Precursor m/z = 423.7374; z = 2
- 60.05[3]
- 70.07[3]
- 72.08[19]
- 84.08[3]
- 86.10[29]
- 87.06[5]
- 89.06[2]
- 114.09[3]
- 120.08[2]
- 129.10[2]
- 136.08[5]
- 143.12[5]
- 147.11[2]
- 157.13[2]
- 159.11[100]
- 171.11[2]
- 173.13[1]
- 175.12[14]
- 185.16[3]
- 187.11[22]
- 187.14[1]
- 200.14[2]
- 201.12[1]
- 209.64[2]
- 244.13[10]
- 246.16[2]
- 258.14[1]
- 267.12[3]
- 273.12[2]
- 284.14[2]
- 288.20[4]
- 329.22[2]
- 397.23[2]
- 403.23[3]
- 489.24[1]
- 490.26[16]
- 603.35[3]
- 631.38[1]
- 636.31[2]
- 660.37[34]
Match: SVGLSLDR (confidence 99%)
Elemental formula: C35H63N11O13; Theoretical neutral mass: 845.4607 Da; Precursor mass error: -0.5 ppm; Intensity explained: 83%; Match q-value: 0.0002; Taxon: Cupriavidus necator; Measured neutral mass: 845.460 Da
Assigned peaks: {"175.12": "y_1", "403.23": "y_3", "490.26": "y_4", "603.35": "y_5", "660.37": "y_6", "187.11": "b_2", "244.13": "b_3", "273.12": "y_2-NH3", "60.05": "a_1", "159.11": "a_2", "143.12": "int GL-CO", "171.11": "int GL", "173.13": "int LS-CO", "201.12": "int LS", "258.14": "int GLS", "72.08": "V immonium", "86.10": "L/I immonium"}

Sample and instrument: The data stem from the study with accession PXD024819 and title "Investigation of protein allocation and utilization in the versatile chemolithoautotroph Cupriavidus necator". The sample was sourced from Cupriavidus necator H16. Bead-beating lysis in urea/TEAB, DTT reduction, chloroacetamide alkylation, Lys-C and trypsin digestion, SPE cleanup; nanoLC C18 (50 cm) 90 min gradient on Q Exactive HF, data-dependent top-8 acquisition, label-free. Recorded for this sample: strain: H16 (DSM 428); genome: GCA_000009285.2; material: whole cells; setting: chemostat steady state; medium: minimal medium, ammonium limitation (fructose carbon source); dilution rate: 0.25 per hour. Enzyme used for proteolysis: trypsin. The peptide ions were fragmented by HCD; the mass spectrometer was Q Exactive HF.